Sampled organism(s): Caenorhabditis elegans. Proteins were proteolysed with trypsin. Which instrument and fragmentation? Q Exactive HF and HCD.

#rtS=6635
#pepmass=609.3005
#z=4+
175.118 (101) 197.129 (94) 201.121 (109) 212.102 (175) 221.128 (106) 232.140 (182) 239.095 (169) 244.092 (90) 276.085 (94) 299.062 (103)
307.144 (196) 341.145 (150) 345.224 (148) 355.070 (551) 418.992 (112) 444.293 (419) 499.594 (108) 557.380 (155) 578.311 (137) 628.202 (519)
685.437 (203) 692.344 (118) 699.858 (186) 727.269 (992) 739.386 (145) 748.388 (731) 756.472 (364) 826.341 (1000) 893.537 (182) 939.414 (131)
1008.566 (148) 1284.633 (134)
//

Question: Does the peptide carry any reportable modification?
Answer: No modifications to list.

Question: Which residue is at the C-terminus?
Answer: R = arginine.

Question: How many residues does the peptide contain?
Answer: Peptide length = 21 residues.

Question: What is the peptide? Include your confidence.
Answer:
1) MDEHDVVLPNEFDHAQIVIGR, very high

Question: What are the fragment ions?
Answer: y(1) (175.118) | PN internal (212.102) | y(2) (232.140) | NE internal (244.092) | PNE internal (341.145) | y(3) (345.224) | y(4) (444.293) | y(5) (557.380) | y(10)++ (578.311) | b(5) (628.202) | y(6) (685.437) | y(12)++ (699.858) | b(6) (727.269) | y(13)-H2O++ (739.386) | y(13)++ (748.388) | y(7) (756.472) | b(7) (826.341) | y(8) (893.537) | b(8) (939.414) | y(9) (1008.566)

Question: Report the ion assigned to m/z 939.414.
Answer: You are looking at b(8) at m/z 939.414, which corresponds to the first 8 residues (MDEHDVVL), charge 1+.

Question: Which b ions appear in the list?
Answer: b5, b6, b7 and b8.

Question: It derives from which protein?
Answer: TEStin (Human testis-derived transcript) homolog (tes-1, Q17525), residues 69 to 89.